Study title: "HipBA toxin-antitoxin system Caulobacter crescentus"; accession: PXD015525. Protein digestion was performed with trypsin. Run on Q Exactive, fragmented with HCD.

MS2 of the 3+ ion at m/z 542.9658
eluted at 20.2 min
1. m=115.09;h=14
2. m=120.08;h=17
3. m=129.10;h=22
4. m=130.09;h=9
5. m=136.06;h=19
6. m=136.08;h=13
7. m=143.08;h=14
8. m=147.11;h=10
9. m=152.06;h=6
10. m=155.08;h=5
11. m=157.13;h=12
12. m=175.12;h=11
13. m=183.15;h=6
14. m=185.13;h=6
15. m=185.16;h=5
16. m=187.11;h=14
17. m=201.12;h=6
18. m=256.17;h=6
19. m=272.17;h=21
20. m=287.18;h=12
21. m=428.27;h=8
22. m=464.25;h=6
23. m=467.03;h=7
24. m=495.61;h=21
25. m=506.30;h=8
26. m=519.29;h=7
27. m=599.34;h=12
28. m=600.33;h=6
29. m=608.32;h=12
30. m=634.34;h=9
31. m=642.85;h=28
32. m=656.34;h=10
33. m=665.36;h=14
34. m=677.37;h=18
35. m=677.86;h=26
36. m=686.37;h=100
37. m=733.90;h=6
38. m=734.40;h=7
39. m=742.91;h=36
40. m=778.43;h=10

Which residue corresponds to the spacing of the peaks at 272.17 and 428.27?
The gap equals 156.10 and corresponds to arginine (R), which has a residue mass of 156.10.

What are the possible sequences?
* AAISSWAALRGDRPR (confidence 99%)

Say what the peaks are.
175.12 y(1), 272.17 y(2), 428.27 y(3), 600.33 y(5), 506.30 y(9)++, 599.34 y(10)++, 642.85 y(11)++, 686.37 y(12)++, 742.91 y(13)++, 495.61 y(13)+++, 778.43 y(14)++, 519.29 y(14)+++, 143.08 b(2), 256.17 b(3), 634.34 y(11)-NH3++, 677.37 y(12)-H2O++, 677.86 y(12)-NH3++, 733.90 y(13)-H2O++, 734.40 y(13)-NH3++, 115.09 a(2), 157.13 int AI-CO, 185.13 int AI, 201.12 int IS